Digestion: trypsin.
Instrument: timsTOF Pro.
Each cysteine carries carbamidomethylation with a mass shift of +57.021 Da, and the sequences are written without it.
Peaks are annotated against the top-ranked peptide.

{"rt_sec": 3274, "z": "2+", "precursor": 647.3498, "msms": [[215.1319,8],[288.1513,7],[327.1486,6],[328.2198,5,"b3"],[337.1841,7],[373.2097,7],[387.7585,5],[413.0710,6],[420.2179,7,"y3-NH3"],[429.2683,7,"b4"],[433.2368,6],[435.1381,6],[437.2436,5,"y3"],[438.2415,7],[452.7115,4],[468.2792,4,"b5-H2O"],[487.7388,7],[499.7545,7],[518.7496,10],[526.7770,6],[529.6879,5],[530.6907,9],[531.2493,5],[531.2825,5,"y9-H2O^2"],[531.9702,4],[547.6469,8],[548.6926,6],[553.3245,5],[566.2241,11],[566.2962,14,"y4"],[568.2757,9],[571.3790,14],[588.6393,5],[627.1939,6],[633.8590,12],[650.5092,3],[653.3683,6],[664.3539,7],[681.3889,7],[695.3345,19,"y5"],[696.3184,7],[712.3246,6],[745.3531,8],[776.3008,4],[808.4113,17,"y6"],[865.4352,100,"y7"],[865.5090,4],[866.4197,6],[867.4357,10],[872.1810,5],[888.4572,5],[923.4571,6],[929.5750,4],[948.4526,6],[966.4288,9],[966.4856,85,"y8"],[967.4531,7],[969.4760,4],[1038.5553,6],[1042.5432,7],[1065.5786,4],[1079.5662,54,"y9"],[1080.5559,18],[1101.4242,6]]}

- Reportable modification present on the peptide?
  No.

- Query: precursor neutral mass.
  (m/z − 1.00728) × 2 = 1292.685 Da.

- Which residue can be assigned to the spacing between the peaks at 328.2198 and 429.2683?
  Taking the difference yields 101.0485, in agreement with threonine (T), residue mass 101.0477.

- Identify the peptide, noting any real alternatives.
  TLITGLEEYVR (99%)

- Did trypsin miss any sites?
  No missed cleavages.

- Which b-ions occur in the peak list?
  b3 and b4.